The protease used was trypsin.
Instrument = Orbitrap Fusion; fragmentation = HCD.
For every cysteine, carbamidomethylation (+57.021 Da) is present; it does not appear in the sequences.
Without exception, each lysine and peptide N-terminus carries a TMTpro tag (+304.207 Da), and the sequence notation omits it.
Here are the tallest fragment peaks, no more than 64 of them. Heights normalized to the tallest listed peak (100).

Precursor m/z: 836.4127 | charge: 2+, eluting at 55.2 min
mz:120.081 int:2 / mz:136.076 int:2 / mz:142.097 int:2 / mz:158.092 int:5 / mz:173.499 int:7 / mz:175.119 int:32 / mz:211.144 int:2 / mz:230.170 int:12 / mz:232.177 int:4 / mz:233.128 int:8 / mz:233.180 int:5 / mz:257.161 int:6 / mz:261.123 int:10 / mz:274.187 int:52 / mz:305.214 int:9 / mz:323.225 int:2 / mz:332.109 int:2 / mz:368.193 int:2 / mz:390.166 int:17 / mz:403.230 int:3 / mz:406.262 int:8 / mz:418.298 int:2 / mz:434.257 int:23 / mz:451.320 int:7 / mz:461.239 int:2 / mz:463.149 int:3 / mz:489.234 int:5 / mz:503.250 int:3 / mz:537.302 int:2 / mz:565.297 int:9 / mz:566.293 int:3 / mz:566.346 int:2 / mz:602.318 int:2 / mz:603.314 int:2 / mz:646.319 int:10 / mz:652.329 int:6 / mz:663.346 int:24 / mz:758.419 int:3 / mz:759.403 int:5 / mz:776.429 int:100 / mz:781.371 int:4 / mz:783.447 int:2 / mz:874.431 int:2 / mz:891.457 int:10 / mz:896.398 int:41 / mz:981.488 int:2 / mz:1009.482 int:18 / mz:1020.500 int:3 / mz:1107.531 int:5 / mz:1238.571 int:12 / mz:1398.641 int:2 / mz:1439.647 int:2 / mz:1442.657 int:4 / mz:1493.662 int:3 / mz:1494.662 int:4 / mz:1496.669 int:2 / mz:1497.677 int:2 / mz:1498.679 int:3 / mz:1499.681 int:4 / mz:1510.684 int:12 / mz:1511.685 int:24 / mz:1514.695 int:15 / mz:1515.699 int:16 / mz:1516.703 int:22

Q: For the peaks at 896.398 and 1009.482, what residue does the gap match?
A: The residue matching the gap of 113.084 is leucine or isoleucine (L/I), residue mass 113.084.

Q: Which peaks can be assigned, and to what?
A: 175.119 is y1 +R, 274.187 is y2 +V, 403.230 is y3 +E, 566.293 is y4 +Y, 663.346 is y5 +P, 776.429 is y6 +L, 891.457 is y7 +D, 1020.500 is y8 +E, 1107.531 is y9 +S, 1238.571 is y10 +M, 434.257 is b1 +E, 565.297 is b2 +M, 652.329 is b3 +S, 781.371 is b4 +E, 896.398 is b5 +D, 1009.482 is b6 +L, 1398.641 is b9 +PYE, 158.092 is y1-NH3, 257.161 is y2-NH3, 646.319 is y5-NH3, 758.419 is y6-H2O, 759.403 is y6-NH3, 874.431 is y7-NH3, 406.262 is a1, 537.302 is a2, 981.488 is a6, 211.144 is LP internal, 233.128 is PY-CO internal, 261.123 is PY internal, 332.109 is SED internal, 390.166 is PYE internal, 463.149 is MSED internal, 489.234 is DLPY internal, 503.250 is LPYE internal, 136.076 is imm. Y, 305.214 is tag ion

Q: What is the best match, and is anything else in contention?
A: EMSEDLPYEVR
Estimated confidence: 0.99

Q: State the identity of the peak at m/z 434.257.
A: At m/z 434.257 the ion is b1, which denotes the first residue (E), charge 1+.

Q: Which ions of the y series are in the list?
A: y1, y2, y3, y4, y5, y6, y7, y8, y9 and y10.

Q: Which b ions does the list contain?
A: b1, b2, b3, b4, b5, b6 and b9.

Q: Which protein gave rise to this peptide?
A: Aspartoacylase (Aspa, Q9R1T5), residues 80 to 90.